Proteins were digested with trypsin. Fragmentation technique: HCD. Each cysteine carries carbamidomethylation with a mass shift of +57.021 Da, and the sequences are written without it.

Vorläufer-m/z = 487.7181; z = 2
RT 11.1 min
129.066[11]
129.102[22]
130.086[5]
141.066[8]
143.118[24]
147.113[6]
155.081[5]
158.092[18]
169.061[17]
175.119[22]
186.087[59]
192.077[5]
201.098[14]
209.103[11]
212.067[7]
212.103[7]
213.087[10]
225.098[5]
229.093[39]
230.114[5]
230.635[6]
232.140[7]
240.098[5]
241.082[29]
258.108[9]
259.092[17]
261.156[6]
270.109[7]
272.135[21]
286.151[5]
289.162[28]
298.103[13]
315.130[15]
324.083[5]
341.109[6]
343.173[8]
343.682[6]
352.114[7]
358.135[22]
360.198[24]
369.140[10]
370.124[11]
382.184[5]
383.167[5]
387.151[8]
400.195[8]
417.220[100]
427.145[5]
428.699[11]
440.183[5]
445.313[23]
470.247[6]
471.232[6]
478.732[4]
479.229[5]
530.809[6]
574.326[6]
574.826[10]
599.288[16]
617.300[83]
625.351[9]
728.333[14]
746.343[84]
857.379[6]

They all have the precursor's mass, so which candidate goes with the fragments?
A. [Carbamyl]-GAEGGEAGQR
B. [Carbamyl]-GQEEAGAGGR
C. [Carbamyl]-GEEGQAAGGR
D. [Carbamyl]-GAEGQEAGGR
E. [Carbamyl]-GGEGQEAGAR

(B)

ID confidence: 0.99
Marked peaks: {"129.066": "internal-AG", "158.092": "y1-NH3", "175.119": "y1", "186.087": "internal-GAG", "201.098": "a2", "212.067": "b2-NH3", "229.093": "b2", "230.114": "internal-QE-CO", "232.140": "y2", "240.098": "internal-QE-H2O", "241.082": "internal-EE-H2O", "258.108": "internal-QE", "259.092": "internal-EE", "272.135": "y3-NH3", "289.162": "y3", "341.109": "b3-NH3", "343.173": "y4-NH3", "358.135": "b3", "360.198": "y4", "369.140": "internal-QEE-H2O", "387.151": "internal-QEE", "400.195": "y5-NH3", "417.220": "y5", "428.699": "y9-H2O(2+)", "471.232": "y6-NH3", "599.288": "y7-H2O", "617.300": "y7", "728.333": "y8-H2O", "746.343": "y8", "857.379": "y9-NH3"}